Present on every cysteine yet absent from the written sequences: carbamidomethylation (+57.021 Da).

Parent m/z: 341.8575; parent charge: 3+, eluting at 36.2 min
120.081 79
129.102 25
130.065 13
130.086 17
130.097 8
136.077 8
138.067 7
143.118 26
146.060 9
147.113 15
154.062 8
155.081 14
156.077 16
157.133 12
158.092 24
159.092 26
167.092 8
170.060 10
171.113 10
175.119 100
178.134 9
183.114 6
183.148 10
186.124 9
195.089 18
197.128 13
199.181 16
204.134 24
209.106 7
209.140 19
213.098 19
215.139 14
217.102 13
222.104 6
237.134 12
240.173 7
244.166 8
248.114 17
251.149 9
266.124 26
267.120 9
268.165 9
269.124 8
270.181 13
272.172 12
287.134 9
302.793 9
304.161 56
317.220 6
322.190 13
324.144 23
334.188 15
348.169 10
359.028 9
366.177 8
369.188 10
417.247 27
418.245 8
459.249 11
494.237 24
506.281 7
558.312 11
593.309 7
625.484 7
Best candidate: GAHLDLIER
Estimated probability: 0.99
PTMs: none | Chemical formula: C44H74N14O14 | Mass error: -0.2 ppm | Cleavages seen: 5 of 8 | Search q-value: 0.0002 | From protein: Lipid A export ATP-binding/permease protein (msbA, B4ET30) | Residues: 559-567 | Organism: Proteus mirabilis | Stretches of unproven order: G1-H3, L4-D5
Peak annotations: 158.09 y1-NH3 | 175.12 y1 | 248.11 b3-H2O | 266.12 b3 | 287.13 y2-NH3 | 304.16 y2 | 322.19 AHL internal | 366.18 HLD internal | 417.25 y3 | 494.24 b5

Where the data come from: Species in the dataset: Candida albicans and Proteus mirabilis HI4320. The sample was digested using trypsin. Mass spectrometer used: Q Exactive HF.